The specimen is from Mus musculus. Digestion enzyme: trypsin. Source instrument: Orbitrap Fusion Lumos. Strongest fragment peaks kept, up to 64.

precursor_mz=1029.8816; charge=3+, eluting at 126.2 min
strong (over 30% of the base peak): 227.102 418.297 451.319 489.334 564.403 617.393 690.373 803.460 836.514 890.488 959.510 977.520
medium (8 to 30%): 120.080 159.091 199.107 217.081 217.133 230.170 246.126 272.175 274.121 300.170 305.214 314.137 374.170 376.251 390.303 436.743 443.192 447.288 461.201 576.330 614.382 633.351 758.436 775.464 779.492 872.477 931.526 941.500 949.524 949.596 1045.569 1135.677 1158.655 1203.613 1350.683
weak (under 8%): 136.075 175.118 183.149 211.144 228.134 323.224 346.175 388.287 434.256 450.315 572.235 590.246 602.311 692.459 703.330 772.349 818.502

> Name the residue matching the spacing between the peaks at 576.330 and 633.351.
That is a gap of 57.021, so it matches glycine (G) (residue mass 57.021).

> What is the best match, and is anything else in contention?
* [+304.2071]-AAEGGLSSPEFSELC[+57.0215]IWLGSQIK[+304.2071]	0.99

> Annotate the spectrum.
120.080  imm F
159.091  imm W
199.107  int PE-CO
217.081  int SE
227.102  int PE
228.134  int GGL
246.126  int LC[+57.0215]-CO
272.175  int IW-CO
274.121  int LC[+57.0215]
300.170  int IW
305.214  whole tag
374.170  int PEF
376.251  b1
447.288  b2
451.319  y1
461.201  int SPEF
564.403  y2
576.330  b3
590.246  int PEFSE
633.351  b4
690.373  b5
692.459  y3
703.330  int PEFSEL
775.464  a6
779.492  y4
803.460  b6
818.502  y5-H2O
836.514  y5
872.477  b7-H2O
890.488  b7
949.524  a8
949.596  y6
959.510  b8-H2O
977.520  b8
1135.677  y7
1203.613  b10
1350.683  b11

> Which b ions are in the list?
b1, b2, b3, b4, b5, b6, b7, b8, b10 and b11.

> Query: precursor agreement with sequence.
-0.5 ppm, based on a calculated m/z of 1029.8821.

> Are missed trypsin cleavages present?
None were missed.

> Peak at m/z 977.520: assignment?
The signal at m/z 977.520 corresponds to b8, namely the first 8 residues (AAEGGLSS), charge 1+.